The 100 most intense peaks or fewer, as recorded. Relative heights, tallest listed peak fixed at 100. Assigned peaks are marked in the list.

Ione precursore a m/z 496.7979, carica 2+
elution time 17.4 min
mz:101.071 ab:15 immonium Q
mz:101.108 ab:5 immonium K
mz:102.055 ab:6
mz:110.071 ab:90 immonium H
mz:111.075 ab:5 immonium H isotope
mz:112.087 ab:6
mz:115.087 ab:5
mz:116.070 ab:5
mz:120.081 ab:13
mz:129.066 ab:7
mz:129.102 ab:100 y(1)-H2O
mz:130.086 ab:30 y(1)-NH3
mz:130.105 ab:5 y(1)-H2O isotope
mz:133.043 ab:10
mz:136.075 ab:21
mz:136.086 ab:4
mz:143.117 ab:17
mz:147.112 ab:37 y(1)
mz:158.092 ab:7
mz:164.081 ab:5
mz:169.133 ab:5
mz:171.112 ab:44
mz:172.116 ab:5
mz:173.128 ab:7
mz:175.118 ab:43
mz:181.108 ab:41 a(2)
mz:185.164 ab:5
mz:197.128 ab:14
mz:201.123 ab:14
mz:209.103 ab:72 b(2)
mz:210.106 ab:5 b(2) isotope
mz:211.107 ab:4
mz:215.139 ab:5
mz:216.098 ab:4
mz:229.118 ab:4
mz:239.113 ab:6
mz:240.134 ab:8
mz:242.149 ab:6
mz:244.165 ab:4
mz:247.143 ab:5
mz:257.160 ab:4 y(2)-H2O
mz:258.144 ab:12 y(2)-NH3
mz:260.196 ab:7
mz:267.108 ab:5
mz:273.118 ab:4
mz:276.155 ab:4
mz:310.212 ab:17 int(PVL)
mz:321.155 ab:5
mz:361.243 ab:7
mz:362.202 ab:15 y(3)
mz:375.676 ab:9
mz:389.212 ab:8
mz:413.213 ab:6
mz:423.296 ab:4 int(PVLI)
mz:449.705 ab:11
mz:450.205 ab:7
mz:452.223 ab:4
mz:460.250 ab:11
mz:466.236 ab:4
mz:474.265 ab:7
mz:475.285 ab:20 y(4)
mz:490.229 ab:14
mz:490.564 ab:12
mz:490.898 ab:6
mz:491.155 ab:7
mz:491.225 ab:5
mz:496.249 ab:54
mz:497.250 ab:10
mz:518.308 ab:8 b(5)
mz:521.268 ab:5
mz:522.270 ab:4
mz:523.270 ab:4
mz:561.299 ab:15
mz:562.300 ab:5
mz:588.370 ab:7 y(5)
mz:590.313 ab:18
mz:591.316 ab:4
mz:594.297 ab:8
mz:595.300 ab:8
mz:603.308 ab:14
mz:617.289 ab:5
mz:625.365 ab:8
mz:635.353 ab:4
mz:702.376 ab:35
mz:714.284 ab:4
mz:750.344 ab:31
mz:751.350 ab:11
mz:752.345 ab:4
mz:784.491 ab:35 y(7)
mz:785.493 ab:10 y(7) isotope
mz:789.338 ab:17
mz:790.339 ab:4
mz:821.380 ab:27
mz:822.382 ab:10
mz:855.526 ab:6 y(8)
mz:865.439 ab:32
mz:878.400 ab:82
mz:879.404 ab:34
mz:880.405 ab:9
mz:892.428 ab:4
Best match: HAPVLISQK
ID confidence: 99%
Chemical formula: C45H77N13O12
Error: -0.2 ppm
Bond coverage: 6 of 8
Measured neutral mass: 991.581 Da
Cleavage: one end was not made by the enzyme

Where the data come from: Digestion enzyme: trypsin. Note that the instrument was Q Exactive HF-X.